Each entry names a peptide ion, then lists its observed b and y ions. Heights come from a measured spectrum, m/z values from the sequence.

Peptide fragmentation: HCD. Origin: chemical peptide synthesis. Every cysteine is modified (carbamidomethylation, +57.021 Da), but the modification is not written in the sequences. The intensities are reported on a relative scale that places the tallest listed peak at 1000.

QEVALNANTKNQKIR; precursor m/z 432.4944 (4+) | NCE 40
175.119		1000 y(1)+
208.653		6 y(3)++
258.108		325 b(2)+
272.682		5 y(4)++
288.203		507 y(2)+
296.519		7 y(7)+++
329.703		64 y(5)++
334.533		5 y(8)+++
357.177		236 b(3)+
393.751		257 y(6)++
396.227		15 y(10)+++
416.298		279 y(3)+
428.214		166 b(4)+
444.275		337 y(7)++
501.296		203 y(8)++
518.286		7 b(14)+++
536.815		213 y(9)++
541.298		27 b(5)+
544.357		260 y(4)+
592.307		6 b(11)++
593.836		177 y(10)++
650.378		39 y(11)++
658.399		686 y(5)+
685.897		23 y(12)++
786.494		221 y(6)+
887.542		169 y(7)+
1001.585		105 y(8)+
1072.622		38 y(9)+
1186.665		15 y(10)+

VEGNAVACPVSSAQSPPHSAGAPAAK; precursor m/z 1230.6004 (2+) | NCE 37
147.113		35 y(1)+
218.150		125 y(2)+
229.118		172 b(2)+
286.140		36 b(3)+
289.187		65 y(3)+
386.240		566 y(4)+
400.183		114 b(4)+
457.277		52 y(5)+
471.220		384 b(5)+
514.298		135 y(6)+
570.288		141 b(6)+
585.336		116 y(7)+
641.325		61 b(7)+
672.367		211 y(8)+
801.356		38 b(8)+
809.426		229 y(9)+
830.426		55 y(18)++
906.479		221 y(10)+
1003.532		1000 y(11)+
1090.564		176 y(12)+
1218.623		30 y(13)+
1289.660		54 y(14)+
1376.692		85 y(15)+
1463.724		137 y(16)+
1659.845		210 y(18)+
1819.876		39 y(19)+
1890.913		35 y(20)+

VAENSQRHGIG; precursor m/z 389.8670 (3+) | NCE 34
171.113		711 b(2)+
189.123		155 y(2)+
246.145		43 y(3)+
377.701		215 y(7)++
383.204		436 y(4)+
434.723		340 y(8)++
461.728		100 b(8)++
490.239		333 b(9)++
499.244		318 y(9)++
534.763		524 y(10)++
539.305		405 y(5)+
667.363		366 y(6)+
754.395		836 y(7)+
868.438		1000 y(8)+
979.470		48 b(9)+
997.481		70 y(9)+

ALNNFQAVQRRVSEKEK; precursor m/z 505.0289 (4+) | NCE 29
147.113		34 y(1)+
185.128		93 b(2)+
276.155		10 y(2)+
299.171		10 b(3)+
404.250		7 y(3)+
413.214		2 b(4)+
438.251		2 y(7)++
443.925		7 y(11)+++
486.611		32 y(12)+++
535.634		52 y(13)+++
560.283		2 b(5)+
571.807		2 b(10)++
573.648		139 y(14)+++
581.320		7 b(15)+++
611.662		1000 y(15)+++
624.334		11 b(16)+++
629.865		2 y(10)++
649.357		100 y(16)+++
665.383		11 y(11)++
729.413		12 y(12)++
802.947		15 y(13)++
859.968		7 y(14)++

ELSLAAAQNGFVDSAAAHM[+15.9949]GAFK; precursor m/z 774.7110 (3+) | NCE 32
147.113		555 y(1)+
243.134		1000 b(2)+
294.181		342 y(2)+
330.166		701 b(3)+
422.240		254 y(4)+
514.287		210 b(5)+
569.275		414 y(5)+
706.334		539 y(6)+
712.835		226 y(14)++
769.856		540 y(15)++
777.371		580 y(7)+
833.886		196 y(16)++
848.408		595 y(8)+
869.404		571 y(17)++
904.923		624 y(18)++
919.445		346 y(9)+
940.441		638 y(19)++
1006.477		556 y(10)+
1040.500		401 y(21)++
1121.504		892 y(11)+
1367.641		206 y(13)+
1424.663		414 y(14)+
1538.706		259 y(15)+

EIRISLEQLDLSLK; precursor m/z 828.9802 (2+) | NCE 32
147.113		374 y(1)+
260.197		264 y(2)+
347.229		323 y(3)+
399.235		95 b(3)+
460.313		364 y(4)+
485.272		103 b(8)++
512.319		29 b(4)+
541.814		62 b(9)++
575.340		125 y(5)+
599.327		183 b(10)++
688.424		32 y(6)+
699.385		69 b(12)++
707.917		23 y(12)++
712.435		138 b(6)+
764.459		445 y(13)++
816.483		48 y(7)+
841.478		269 b(7)+
945.525		30 y(8)+
969.536		264 b(8)+
1058.609		27 y(9)+
1082.620		158 b(9)+
1145.641		76 y(10)+
1197.647		1000 b(10)+
1258.725		47 y(11)+
1310.731		203 b(11)+
1397.763		309 b(12)+
1510.848		147 b(13)+

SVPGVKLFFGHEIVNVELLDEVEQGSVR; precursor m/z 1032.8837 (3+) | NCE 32
175.119		315 y(1)+
187.108		419 b(2)+
274.187		92 y(2)+
284.160		34 b(3)+
341.182		68 b(4)+
361.219		110 y(3)+
418.241		336 y(4)+
440.250		78 b(5)+
546.299		419 y(5)+
566.286		20 y(10)++
585.327		217 b(11)++
649.848		855 b(12)++
675.342		521 y(6)+
681.429		77 b(7)+
687.349		25 y(12)++
706.390		374 b(13)++
755.924		207 b(14)++
774.410		417 y(7)+
812.946		233 b(15)++
828.498		34 b(8)+
862.480		127 b(16)++
903.453		585 y(8)+
927.001		115 b(17)++
975.566		35 b(9)+
983.543		119 b(18)++
1018.480		1000 y(9)+
1032.588		43 b(10)+
1033.032		101 y(18)++
1131.564		710 y(10)+
1169.647		31 b(11)+
1244.648		525 y(11)+
1298.689		46 b(12)+
1373.691		594 y(12)+
1411.773		49 b(13)+
1455.772		64 y(26)++
1472.759		189 y(13)+
1586.802		291 y(14)+
1685.870		174 y(15)+
1798.954		47 y(16)+

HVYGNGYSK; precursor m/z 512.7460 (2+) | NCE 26
147.113		107 y(1)+
234.145		185 y(2)+
237.135		511 b(2)+
625.294		120 y(6)+
628.284		62 b(6)+
788.357		1000 y(7)+
791.347		120 b(7)+
887.426		490 y(8)+

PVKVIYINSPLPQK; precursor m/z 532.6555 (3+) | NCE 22
147.113		131 y(1)+
197.128		45 b(2)+
291.684		364 y(5)++
325.223		49 b(3)+
335.200		113 y(6)++
350.723		182 b(6)++
372.224		393 y(3)+
392.222		137 y(7)++
407.265		316 b(7)++
464.287		237 b(8)++
507.803		377 b(9)++
530.295		42 y(9)++
537.376		42 b(5)+
582.361		1000 y(5)+
669.393		490 y(6)+
700.439		420 b(6)+
749.953		54 y(13)++
783.436		774 y(7)+
813.523		228 b(7)+
896.520		60 y(8)+

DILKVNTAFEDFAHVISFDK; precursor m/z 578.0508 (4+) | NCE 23
147.113		29 y(1)+
229.118		183 b(2)+
342.202		15 b(3)+
342.208		15 b(6)++
392.732		74 b(7)++
485.570		106 y(12)+++
532.282		96 y(9)++
589.796		117 y(10)++
654.317		212 y(11)++
656.667		55 y(17)+++
694.362		736 y(18)+++
697.354		23 b(12)++
708.393		29 y(6)+
727.851		1000 y(12)++
763.370		91 y(13)++
784.456		193 b(7)+
855.493		76 b(8)+
920.449		22 y(16)++